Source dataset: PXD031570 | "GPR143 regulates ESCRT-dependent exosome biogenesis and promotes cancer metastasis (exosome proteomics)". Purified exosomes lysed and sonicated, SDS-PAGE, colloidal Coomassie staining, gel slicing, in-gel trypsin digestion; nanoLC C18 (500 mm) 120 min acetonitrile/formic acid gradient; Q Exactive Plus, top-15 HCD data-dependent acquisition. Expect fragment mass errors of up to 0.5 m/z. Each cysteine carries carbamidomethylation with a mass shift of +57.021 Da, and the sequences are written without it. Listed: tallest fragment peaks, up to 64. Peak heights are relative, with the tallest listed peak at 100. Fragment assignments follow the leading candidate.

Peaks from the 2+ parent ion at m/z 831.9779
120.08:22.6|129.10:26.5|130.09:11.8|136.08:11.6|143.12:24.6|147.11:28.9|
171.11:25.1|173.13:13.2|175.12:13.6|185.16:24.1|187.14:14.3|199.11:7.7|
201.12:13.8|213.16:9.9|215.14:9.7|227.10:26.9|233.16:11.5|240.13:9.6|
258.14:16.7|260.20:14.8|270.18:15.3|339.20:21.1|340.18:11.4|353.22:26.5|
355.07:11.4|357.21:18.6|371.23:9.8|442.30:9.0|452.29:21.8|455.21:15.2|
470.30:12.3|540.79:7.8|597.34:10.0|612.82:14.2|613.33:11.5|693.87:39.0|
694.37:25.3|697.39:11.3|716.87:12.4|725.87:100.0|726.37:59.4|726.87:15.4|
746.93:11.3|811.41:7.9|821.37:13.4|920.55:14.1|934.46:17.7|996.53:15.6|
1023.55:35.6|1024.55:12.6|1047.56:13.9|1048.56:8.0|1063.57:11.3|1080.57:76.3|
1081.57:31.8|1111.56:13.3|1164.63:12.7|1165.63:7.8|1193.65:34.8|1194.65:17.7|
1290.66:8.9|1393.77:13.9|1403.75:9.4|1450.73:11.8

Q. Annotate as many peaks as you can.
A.
147.11 y1 +K
260.20 y2 +L
1080.57 y10
540.79 y10++
227.10 b2 +LI
455.21 b4 +EV
1290.66 b12
1403.75 b13 +L
129.10 y1-H2O
442.30 y4-H3PO4
821.37 y8-H2O
371.23 y8-H3PO4++
1063.57 y10-NH3
726.37 y14-H3PO4++
920.55 b9-H2O
199.11 a2
1081.57 y10 M+1

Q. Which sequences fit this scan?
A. LIEVKIKGGGQS(+79.97)LLK [0.99]

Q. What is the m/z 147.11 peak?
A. m/z: 147.11 | Ion: y1 | Description: the last residue (K), charge 1+

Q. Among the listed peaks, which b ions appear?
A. b2, b4, b12 and b13.